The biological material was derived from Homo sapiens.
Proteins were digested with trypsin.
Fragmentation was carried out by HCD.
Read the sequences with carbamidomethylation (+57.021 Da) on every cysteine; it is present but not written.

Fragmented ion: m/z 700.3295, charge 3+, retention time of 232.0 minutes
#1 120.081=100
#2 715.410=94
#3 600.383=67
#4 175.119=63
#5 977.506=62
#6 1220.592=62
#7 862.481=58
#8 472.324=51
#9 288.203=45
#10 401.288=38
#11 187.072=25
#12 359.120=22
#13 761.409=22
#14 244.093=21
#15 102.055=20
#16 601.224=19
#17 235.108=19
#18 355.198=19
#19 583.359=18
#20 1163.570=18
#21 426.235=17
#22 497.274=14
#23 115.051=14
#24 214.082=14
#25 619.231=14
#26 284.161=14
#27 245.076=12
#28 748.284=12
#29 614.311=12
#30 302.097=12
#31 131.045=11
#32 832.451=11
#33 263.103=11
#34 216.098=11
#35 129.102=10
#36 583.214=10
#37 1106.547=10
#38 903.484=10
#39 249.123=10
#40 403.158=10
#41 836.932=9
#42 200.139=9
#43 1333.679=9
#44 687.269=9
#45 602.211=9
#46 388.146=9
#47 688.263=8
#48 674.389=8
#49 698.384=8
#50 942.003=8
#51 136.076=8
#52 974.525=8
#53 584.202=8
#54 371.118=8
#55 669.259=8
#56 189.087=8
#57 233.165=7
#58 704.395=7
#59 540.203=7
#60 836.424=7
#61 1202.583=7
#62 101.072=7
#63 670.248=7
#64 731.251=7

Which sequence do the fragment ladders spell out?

Precursor record: m/z 700.3295 | charge 3+ | neutral mass 2097.967 Da.

y series, C-terminal residue first, counted from water plus a proton (19.018):
y1 175.119: +156.101 = R
y2 288.203: +113.084 = L/I
y3 401.288: +113.085 = L/I
y4 472.324: +71.036 = A
y5 600.383: +128.059 = Q
y6 715.410: +115.027 = D
y7 862.481: +147.071 = F
y8 977.506: +115.025 = D
y9 1106.547: +129.041 = E
y10 1163.570: +57.023 = G
y11 1220.592: +57.022 = G
y12 1333.679: +113.087 = L/I
Beyond the last y ion, up to the whole peptide (MH+): 765.29 = a stretch of undetermined residues

b series from the N-terminal end, starting value H+ (1.007):
b1 131.045: +130.038 = S with the terminal +43.01
b? 403.158: +272.113 = a stretch of undetermined residues
b? 619.231: +216.073 = possibly D + T, or E + S (order not shown)

The complement of y 1333.679 lies 147.07 from b 619.231: F

So far the sequence reads [+43.0058]-S<gap 272.113><gap 216.073>FLGGEDFDQALLR, with masses in place of the unread parts. Leu and Ile weigh the same, so both are written L.

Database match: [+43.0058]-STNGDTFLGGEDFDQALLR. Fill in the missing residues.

272.113 = TNG (calculated 272.112)
216.073 = DT (calculated 216.075)
Calculated mass 2097.960 Da; observed 2097.967 Da.

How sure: 99%
Identified fragments:
120.081	Imm-F
715.410	y6
600.383	y5
175.119	y1
977.506	y8
1220.592	y11
862.481	y7
472.324	y4
288.203	y2
401.288	y3
187.072	int GE
359.120	int GGED
244.093	int DQ
102.055	Imm-E
601.224	b6-H2O
235.108	int DF-CO
583.359	y5-NH3
1163.570	y10
115.051	int GG
214.082	b2-H2O
619.231	b6
245.076	int ED
748.284	b7-H2O
302.097	int GED
131.045	b1
263.103	int DF
216.098	int TN
1106.547	y9
249.123	int TF
403.158	b4
1333.679	y12
602.211	b6-NH3
388.146	int TNGD
698.384	y6-NH3
1202.583	y11-H2O
101.072	Imm-Q